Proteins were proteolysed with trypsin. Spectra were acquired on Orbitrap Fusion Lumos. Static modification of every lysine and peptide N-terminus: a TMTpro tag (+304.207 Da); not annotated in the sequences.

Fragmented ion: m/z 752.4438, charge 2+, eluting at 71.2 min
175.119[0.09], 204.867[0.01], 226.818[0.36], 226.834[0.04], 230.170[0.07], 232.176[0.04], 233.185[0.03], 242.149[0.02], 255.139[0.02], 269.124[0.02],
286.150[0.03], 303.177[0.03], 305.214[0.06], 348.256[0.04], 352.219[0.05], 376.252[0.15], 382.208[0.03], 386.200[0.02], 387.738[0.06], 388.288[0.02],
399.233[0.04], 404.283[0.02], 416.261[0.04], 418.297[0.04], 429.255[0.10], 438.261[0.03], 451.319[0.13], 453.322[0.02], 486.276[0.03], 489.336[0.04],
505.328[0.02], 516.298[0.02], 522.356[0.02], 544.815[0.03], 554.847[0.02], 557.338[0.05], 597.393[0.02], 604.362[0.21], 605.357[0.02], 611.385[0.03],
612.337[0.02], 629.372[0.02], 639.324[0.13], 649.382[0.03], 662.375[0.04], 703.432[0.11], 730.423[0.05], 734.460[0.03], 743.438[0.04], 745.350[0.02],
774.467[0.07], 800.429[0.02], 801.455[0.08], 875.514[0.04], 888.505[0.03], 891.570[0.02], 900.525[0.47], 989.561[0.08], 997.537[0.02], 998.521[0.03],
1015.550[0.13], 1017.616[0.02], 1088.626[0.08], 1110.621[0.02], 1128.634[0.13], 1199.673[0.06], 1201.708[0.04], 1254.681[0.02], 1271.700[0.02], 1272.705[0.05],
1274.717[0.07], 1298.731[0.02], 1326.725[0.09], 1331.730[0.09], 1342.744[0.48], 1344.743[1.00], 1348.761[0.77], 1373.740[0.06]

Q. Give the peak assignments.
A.
ion	m/z
y1 +R	175.119
y2 +Q	303.177
y3 +L	416.261
y5 +NV	629.372
y6 +T	730.423
y7 +A	801.455
y8 +V	900.525
y9 +D	1015.550
y10 +L	1128.634
b1 +A	376.252
b2 +L	489.336
b3 +D	604.362
b4 +V	703.432
b5 +A	774.467
b6 +T	875.514
b7 +N	989.561
b8 +V	1088.626
b9 +L	1201.708
y2-NH3	286.150
y3-NH3	399.233
y9-H2O	997.537
y9-NH3	998.521
y10-H2O	1110.621
a1	348.256
prec-H2O^2+	743.438
whole tag	305.214

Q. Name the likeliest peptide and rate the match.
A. ALDVATNVLQR (prob. 99%)

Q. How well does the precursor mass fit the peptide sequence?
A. Theoretical m/z = 752.4443, thus error = -0.7 ppm.